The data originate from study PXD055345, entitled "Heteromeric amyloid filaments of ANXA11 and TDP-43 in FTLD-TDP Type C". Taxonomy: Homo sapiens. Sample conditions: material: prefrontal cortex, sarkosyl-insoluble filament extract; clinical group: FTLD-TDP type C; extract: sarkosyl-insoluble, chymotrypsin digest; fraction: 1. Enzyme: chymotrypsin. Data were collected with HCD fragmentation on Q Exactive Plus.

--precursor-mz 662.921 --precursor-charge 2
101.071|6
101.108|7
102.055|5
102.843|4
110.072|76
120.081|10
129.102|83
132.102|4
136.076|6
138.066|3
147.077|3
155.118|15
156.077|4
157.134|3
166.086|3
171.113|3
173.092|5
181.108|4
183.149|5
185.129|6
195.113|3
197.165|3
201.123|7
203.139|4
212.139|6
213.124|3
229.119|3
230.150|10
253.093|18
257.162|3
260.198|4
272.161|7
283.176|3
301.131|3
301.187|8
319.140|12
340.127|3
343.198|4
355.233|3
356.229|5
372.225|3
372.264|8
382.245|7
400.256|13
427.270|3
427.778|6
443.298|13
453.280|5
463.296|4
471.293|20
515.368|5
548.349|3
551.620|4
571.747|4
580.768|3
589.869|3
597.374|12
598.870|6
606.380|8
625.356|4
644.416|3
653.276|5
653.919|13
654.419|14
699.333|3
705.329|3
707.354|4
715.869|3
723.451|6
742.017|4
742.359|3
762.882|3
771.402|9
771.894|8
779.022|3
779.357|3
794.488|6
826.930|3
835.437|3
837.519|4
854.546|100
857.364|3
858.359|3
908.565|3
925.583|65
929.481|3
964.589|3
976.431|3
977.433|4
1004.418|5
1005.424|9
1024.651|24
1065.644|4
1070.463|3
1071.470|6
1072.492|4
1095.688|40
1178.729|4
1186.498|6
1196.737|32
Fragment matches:
* 101.108 = a(1)
* 102.055 = imm E
* 132.102 = y(1)
* 171.113 = int(AV)
* 173.092 = int(TA)
* 212.139 = b(2)-18
* 213.124 = b(2)-17
* 230.150 = b(2)
* 260.198 = y(2)
* 272.161 = int(TAV)
* 283.176 = b(3)-18
* 301.187 = b(3)
* 343.198 = int(TAVA)
* 372.264 = a(4)
* 382.245 = b(4)-18
* 400.256 = b(4)
* 427.778 = y(7)^2
* 443.298 = a(5)
* 453.280 = b(5)-18
* 463.296 = y(8)^2
* 471.293 = b(5)
* 515.368 = y(4)
* 548.349 = y(10)^2
* 589.869 = y(11)-18^2
* 597.374 = b(11)^2
* 598.870 = y(11)^2
* 644.416 = y(5)
* 653.919 = prec-18^2
* 654.419 = prec-18^2 13C
* 723.451 = int(PIERVK)
* 837.519 = y(7)-17
* 854.546 = y(7)
* 908.565 = y(8)-17
* 925.583 = y(8)
* 1024.651 = y(9)
* 1065.644 = b(10)
* 1095.688 = y(10)
* 1178.729 = y(11)-18
* 1196.737 = y(11)
Top hit: KTAVAPIERVKL
Match confidence: firm
Modifications: none; Share of listed intensity explained: 53%; Bonds covered: 9 of 11; Precursor neutral mass: 1323.827 Da; Specificity: one end was not made by the enzyme; Residues the ladder does not order: P6-I7, R9-V10